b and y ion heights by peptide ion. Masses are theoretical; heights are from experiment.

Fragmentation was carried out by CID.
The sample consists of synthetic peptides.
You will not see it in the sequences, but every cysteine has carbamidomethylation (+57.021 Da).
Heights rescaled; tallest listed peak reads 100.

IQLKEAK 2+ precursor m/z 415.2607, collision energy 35
(147.113,7) [y1]
(218.150,75) [y2]
(242.150,44) [b2]
(347.193,6) [y3]
(355.234,12) [b3]
(358.719,18) [y6++]
(475.287,15) [y4]
(483.329,11) [b4]
(588.372,100) [y5]
(612.372,90) [b5]
(683.409,8) [b6]
(716.430,9) [y6]

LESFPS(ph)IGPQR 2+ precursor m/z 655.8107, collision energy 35
(243.134,21) [b2]
(285.672,3) [y5++]
(303.178,1) [y2]
(330.166,12) [b3]
(369.171,4) [y6++]
(400.230,11) [y3]
(417.697,28) [y7++]
(457.252,62) [y4]
(477.234,16) [b4]
(491.231,9) [y8++]
(534.747,18) [y9++]
(570.336,10) [y5]
(574.287,12) [b5]
(599.269,8) [y10++]
(737.334,26) [y6]
(741.286,2) [b6]
(834.387,100) [y7]
(854.370,9) [b7]
(911.391,1) [b8]
(981.455,9) [y8]
(1068.487,28) [y9]
(1136.502,3) [b10]

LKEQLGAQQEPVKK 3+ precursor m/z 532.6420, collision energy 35
(236.168,2) [y4++]
(242.186,11) [b2]
(275.208,3) [y2]
(364.719,1) [y6++]
(370.719,2) [b7++]
(371.229,7) [b3]
(428.748,3) [y7++]
(434.748,6) [b8++]
(464.267,5) [y8++]
(471.329,25) [y4]
(492.777,24) [y9++]
(499.287,8) [b4]
(549.319,8) [y10++]
(563.299,4) [b10++]
(600.372,10) [y5]
(611.825,1) [b11++]
(612.372,9) [b5]
(613.349,18) [y11++]
(661.359,6) [b12++]
(669.393,41) [b6]
(677.870,100) [y12++]
(725.407,7) [b13++]
(728.430,14) [y6]
(740.430,8) [b7]
(741.917,19) [y13++]
(856.489,4) [y7]
(868.489,4) [b8]
(927.526,1) [y8]
(984.547,3) [y9]
(1097.631,1) [y10]
(1125.590,2) [b10]
(1321.711,2) [b12]

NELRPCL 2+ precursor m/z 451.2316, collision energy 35
(132.102,6) [y1]
(244.093,40) [b2]
(292.133,1) [y2]
(357.177,17) [b3]
(385.684,48) [b6++]
(389.185,47) [y3]
(394.210,12) [y6++]
(513.278,42) [b4]
(545.286,31) [y4]
(610.331,3) [b5]
(658.370,100) [y5]
(770.361,33) [b6]
(787.413,2) [y6]

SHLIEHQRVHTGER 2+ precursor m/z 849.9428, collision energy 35
(304.162,3) [y2]
(338.182,93) [b3]
(361.183,6) [y3]
(423.217,10) [b7++]
(427.733,4) [y7++]
(451.266,22) [b4]
(462.231,28) [y4]
(491.762,7) [y8++]
(550.802,4) [b9++]
(560.292,77) [y9++]
(580.309,54) [b5]
(599.290,33) [y5]
(619.331,13) [b10++]
(624.813,10) [y10++]
(669.855,7) [b11++]
(681.355,22) [y11++]
(698.358,41) [y6]
(717.368,23) [b6]
(737.897,39) [y12++]
(762.887,26) [b13++]
(806.427,14) [y13++]
(982.518,7) [y8]
(1001.528,30) [b8]
(1100.596,28) [b9]
(1119.577,55) [y9]
(1237.655,23) [b10]
(1248.619,4) [y10]
(1361.703,3) [y11]
(1395.724,4) [b12]
(1474.787,1) [y12]
(1524.767,100) [b13]

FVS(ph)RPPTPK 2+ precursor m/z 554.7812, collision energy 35
(244.166,100) [y2]
(247.144,13) [b2]
(270.163,2) [y5++]
(334.152,4) [b5++]
(348.214,5) [y6++]
(382.678,27) [b6++]
(414.142,24) [b3]
(431.713,29) [y7++]
(433.202,17) [b7++]
(442.266,6) [y4]
(481.247,6) [y8++]
(481.728,7) [b8++]
(539.319,99) [y5]
(570.244,36) [b4]
(667.296,9) [b5]
(695.420,44) [y6]
(764.349,25) [b6]
(862.418,14) [y7]
(865.397,66) [b7]
(961.487,6) [y8]
(962.450,6) [b8]

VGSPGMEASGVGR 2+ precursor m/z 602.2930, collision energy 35
(232.140,4) [y2]
(244.129,3) [b3]
(388.230,7) [y4]
(398.203,2) [b5]
(403.695,4) [y8++]
(475.262,8) [y5]
(480.732,100) [y10++]
(524.248,43) [y11++]
(529.244,4) [b6]
(546.299,10) [y6]
(552.759,4) [y12++]
(658.286,3) [b7]
(675.342,11) [y7]
(729.324,3) [b8]
(806.383,9) [y8]
(816.356,2) [b9]
(863.404,5) [y9]
(960.457,13) [y10]
(972.445,5) [b11]
(1029.467,1) [b12]

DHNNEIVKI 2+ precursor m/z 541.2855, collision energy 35
(253.093,25) [b2]
(260.197,33) [y2]
(359.265,11) [y3]
(367.136,4) [b3]
(411.691,2) [b7++]
(472.349,8) [y4]
(475.738,14) [b8++]
(481.179,3) [b4]
(483.772,46) [y8++]
(601.392,2) [y5]
(610.222,12) [b5]
(715.435,8) [y6]
(723.306,34) [b6]
(822.374,100) [b7]
(829.478,34) [y7]
(950.469,6) [b8]

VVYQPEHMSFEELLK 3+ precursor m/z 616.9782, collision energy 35
(199.144,3) [b2]
(490.266,1) [b4]
(680.334,16) [y11++]
(744.364,3) [y12++]
(795.369,2) [b13++]
(825.895,100) [y13++]
(875.429,5) [y14++]

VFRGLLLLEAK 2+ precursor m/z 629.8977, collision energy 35
(218.150,23) [y2]
(347.193,7) [y3]
(400.268,3) [y7++]
(403.245,6) [b3]
(456.805,4) [b8++]
(460.267,10) [b4]
(506.829,6) [y9++]
(521.326,2) [b9++]
(556.845,2) [b10++]
(573.351,12) [b5]
(580.364,3) [y10++]
(686.435,16) [b6]
(799.519,32) [b7]
(856.550,11) [y8]
(912.603,34) [b8]
(1012.651,2) [y9]
(1041.646,100) [b9]
(1112.683,36) [b10]

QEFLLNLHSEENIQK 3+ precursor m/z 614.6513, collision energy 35
(258.108,3) [b2]
(275.171,1) [y2]
(388.255,14) [y3]
(405.177,2) [b3]
(492.741,12) [y8++]
(498.269,3) [b8++]
(502.298,10) [y4]
(541.785,1) [b9++]
(549.283,14) [y9++]
(606.306,48) [b10++]
(631.341,2) [y5]
(662.846,100) [y11++]
(719.388,28) [y12++]
(727.849,2) [b12++]
(760.384,2) [y6]
(784.391,2) [b13++]
(792.923,42) [y13++]
(847.416,11) [y7]
(848.420,9) [b14++]
(857.444,3) [y14++]
(984.474,1) [y8]
(995.531,2) [b8]

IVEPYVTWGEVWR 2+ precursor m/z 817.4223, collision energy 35
(342.202,12) [b3]
(361.198,10) [y2]
(460.267,9) [y3]
(589.309,6) [y4]
(598.298,3) [y9++]
(602.318,4) [b5]
(646.331,100) [y5]
(701.387,24) [b6]
(711.346,59) [y11++]
(760.880,3) [y12++]
(802.435,8) [b7]
(832.410,28) [y6]
(933.458,56) [y7]
(988.514,13) [b8]
(1032.526,13) [y8]
(1045.535,4) [b9]
(1174.578,5) [b10]
(1195.589,3) [y9]
(1273.646,6) [b11]
(1292.642,89) [y10]
(1421.685,13) [y11]
(1459.726,3) [b12]